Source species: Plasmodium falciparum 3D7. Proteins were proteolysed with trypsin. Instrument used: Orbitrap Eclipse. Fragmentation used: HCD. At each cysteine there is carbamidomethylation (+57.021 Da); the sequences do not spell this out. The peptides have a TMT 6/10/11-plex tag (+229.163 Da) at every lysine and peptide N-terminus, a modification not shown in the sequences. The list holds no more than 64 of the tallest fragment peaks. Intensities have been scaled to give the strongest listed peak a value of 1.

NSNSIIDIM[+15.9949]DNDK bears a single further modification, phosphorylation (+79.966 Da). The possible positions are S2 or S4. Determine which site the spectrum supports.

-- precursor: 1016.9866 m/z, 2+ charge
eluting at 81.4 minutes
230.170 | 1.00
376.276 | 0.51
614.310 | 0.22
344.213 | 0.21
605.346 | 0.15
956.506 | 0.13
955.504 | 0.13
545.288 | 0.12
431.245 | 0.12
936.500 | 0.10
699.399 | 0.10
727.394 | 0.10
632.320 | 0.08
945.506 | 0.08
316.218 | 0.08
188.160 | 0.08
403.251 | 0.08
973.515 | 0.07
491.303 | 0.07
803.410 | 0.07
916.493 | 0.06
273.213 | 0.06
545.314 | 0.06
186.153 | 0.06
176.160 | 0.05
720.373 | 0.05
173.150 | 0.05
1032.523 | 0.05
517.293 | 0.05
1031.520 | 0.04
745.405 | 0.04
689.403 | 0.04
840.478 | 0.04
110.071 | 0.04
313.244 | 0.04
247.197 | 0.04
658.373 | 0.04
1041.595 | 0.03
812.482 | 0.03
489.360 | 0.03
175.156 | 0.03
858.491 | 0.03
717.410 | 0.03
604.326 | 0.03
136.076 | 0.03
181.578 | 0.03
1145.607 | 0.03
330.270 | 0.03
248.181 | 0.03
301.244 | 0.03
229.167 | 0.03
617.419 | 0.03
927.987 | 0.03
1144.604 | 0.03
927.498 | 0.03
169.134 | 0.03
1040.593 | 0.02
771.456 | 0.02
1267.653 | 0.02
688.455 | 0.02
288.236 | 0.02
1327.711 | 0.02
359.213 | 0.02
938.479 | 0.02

On the basis of b2 at 431.245 and b3 at 545.288, the site that fits is S4, not S2. Result: site S4, NSNS[+79.9663]IIDIM[+15.9949]DNDK.

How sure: high
Peaks accounted for: 230.17 -> tag ion; 316.22 -> a1; 344.21 -> b1; 376.28 -> y1; 403.25 -> a2; 431.25 -> b2; 491.30 -> y2; 517.29 -> a3; 545.29 -> b3; 605.35 -> y3; 614.31 -> b4-98; 720.37 -> y4; 727.39 -> b5-98; 803.41 -> y5-64; 840.48 -> b6-98; 916.49 -> y6-64; 955.50 -> b7-98; 956.51 -> b7-98 iso1; 1031.52 -> y7-64; 1032.52 -> y7-64 iso1; 1144.60 -> y8-64; 1145.61 -> y8-64 iso1